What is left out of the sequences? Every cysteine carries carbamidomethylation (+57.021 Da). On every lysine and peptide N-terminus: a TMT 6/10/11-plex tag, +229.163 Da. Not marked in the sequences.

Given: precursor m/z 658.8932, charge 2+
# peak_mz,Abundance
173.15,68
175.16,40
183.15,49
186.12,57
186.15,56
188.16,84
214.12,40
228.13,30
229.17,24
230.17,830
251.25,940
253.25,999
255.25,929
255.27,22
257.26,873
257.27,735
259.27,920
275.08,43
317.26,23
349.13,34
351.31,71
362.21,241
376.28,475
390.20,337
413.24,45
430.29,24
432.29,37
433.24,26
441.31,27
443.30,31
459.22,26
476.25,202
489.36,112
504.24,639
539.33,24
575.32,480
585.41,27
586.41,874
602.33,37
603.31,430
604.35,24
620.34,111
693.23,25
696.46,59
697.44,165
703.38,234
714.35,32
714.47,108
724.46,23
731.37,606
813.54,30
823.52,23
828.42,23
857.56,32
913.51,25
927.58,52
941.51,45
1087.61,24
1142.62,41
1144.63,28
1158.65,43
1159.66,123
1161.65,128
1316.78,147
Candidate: CNVQPIK (prob. 99%)
Calculated monoisotopic mass: 1315.7688 Da | Precursor mass error: +2.3 ppm | Share of listed intensity explained: 47% | Bonds covered: 6 of 6 | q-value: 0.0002 | Protein match: Vitellogenin (MGAL_10B083961, A0A8B6F3S5) | Neutral mass: 1315.772 Da | Residues whose order the peaks leave open: none
Peak annotations:
mz,ion
230.17,tag ion
362.21,a1
376.28,y1
390.20,b1
476.25,a2
489.36,y2
504.24,b2
575.32,a3
586.41,y3
603.31,b3
696.46,y4-H2O
697.44,y4-NH3
703.38,a4
714.35,b4-NH3
714.47,y4
731.37,b4
813.54,y5
828.42,b5
913.51,a6
927.58,y6
941.51,b6
1316.78,p

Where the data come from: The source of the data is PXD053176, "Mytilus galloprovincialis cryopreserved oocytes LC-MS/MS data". Sample from Mytilus galloprovincialis. Experimental condition: material: oocytes; multiplexed conditions: seawater control, DMSO 1.5 M, ethylene glycol 1.5 M, each cryoprotectant with flash freezing or monitored slow freezing; fraction: 6. Peptides were produced with trypsin as the protease. Spectrometer: LTQ Orbitrap Elite.